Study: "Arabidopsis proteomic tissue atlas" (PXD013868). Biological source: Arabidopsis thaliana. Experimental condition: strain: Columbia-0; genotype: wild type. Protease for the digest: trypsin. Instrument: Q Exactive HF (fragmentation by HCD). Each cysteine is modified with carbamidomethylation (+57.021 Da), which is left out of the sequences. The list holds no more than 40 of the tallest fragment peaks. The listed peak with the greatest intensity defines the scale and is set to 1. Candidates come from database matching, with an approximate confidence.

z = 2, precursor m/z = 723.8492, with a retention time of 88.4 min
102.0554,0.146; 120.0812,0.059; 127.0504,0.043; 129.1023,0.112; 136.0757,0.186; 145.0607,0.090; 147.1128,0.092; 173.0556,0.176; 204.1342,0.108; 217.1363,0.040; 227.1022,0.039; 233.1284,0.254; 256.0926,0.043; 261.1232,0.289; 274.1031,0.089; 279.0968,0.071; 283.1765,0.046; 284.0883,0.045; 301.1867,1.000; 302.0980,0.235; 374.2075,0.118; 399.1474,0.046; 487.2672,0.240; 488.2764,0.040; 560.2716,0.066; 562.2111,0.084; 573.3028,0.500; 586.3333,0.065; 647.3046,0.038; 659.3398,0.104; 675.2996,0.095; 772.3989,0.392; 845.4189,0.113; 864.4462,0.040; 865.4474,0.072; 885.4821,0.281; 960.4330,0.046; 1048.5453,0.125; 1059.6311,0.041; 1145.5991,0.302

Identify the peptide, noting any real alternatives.
1. N(+0.98)GEPYLGEVWPGK	0.98

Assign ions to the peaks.
102.06	imm E
129.10	y1-H2O
136.08	imm Y
145.06	a2
147.11	y1
173.06	b2
204.13	y2
227.10	internal EP
233.13	internal PY-CO
261.12	internal PY
274.10	a3
283.18	y3-H2O
284.09	b3-H2O
301.19	y3
302.10	b3
374.21	internal PYL
399.15	b4
487.27	y4
560.27	internal PYLGE
562.21	b5
573.30	y10 2+
586.33	y5
647.30	a6
659.34	internal PYLGEV
675.30	b6
772.40	y7
885.48	y8
960.43	b9
1048.55	y9
1145.60	y10

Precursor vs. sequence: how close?
The calculated m/z equals 723.8486; accordingly, the error equals +0.8 ppm.

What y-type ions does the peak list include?
y1, y2, y3, y4, y5, y7, y8, y9 and y10.

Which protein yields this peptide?
Maltase (AT9943_LOCUS18913, A0A7G2FDZ4), residues 835 to 847 (other genes whose proteins hold it: 1).

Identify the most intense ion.
m/z 301.1867 is due to y3, that is, the last 3 residues (PGK), charge 1+.